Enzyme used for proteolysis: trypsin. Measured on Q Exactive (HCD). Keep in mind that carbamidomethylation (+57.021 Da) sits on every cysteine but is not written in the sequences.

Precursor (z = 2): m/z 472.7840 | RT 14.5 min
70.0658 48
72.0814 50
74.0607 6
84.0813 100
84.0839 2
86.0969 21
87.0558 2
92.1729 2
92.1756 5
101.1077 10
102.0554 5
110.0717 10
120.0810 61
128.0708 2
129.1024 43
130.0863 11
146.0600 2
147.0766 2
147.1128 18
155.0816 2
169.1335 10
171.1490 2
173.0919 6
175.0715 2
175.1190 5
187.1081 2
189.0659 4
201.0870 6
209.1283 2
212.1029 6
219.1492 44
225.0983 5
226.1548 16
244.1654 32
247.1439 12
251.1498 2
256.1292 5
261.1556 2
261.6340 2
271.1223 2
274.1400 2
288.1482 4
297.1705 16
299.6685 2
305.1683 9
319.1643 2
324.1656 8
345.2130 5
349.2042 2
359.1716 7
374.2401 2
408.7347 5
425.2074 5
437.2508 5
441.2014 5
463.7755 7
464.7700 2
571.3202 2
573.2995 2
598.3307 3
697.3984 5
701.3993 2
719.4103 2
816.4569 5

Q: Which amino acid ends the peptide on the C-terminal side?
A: Lysine, K.

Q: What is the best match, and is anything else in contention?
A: KPNFITPK 0.99

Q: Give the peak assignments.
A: 70.0658 is immonium P, 74.0607 is immonium T, 84.0813 is immonium K-NH3, 86.0969 is immonium L/I, 87.0558 is immonium N, 101.1077 is a1, 120.0810 is immonium F, 129.1024 is y1-H2O, 130.0863 is y1-NH3, 147.1128 is y1, 209.1283 is b2-NH3, 226.1548 is b2, 244.1654 is y2, 345.2130 is y3, 359.1716 is int. PNF, 408.7347 is y7(2+), 463.7755 is parent-H2O(2+), 573.2995 is int. PNFIT, 701.3993 is b6, 719.4103 is y6, 816.4569 is y7